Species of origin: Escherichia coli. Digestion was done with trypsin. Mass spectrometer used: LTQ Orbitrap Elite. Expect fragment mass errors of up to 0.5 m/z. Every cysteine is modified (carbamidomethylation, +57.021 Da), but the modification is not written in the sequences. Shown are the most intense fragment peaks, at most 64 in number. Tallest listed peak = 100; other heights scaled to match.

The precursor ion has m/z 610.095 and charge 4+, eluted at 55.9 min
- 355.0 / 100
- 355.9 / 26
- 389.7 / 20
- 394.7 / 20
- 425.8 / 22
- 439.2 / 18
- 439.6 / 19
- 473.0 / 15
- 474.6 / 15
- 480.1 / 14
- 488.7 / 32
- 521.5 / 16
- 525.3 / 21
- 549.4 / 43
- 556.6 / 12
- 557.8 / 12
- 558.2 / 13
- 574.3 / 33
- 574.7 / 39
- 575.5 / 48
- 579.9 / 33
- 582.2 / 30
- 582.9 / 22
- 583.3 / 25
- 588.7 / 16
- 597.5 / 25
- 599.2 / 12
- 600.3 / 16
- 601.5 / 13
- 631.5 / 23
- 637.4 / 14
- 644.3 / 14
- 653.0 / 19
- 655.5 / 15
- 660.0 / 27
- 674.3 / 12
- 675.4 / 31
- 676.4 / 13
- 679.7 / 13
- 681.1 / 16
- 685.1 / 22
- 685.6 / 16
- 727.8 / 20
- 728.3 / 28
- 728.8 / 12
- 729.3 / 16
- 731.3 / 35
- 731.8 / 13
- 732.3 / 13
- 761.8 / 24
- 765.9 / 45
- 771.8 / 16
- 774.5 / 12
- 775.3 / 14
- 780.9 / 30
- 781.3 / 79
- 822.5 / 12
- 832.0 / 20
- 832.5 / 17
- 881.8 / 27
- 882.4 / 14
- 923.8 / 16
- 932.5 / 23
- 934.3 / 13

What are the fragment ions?
574.3 = y5, 660.0 = b13^2+ or b19^3+, 675.4 = y6, 676.4 = y6 13C, 731.3 = y13^2+, 765.9 = y21^3+, 774.5 = y7, 781.3 = y14^2+, 832.5 = b16^2+, 932.5 = b18^2+

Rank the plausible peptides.
AALEAGKHVVVDKPFTVTLSQAR
How sure: firm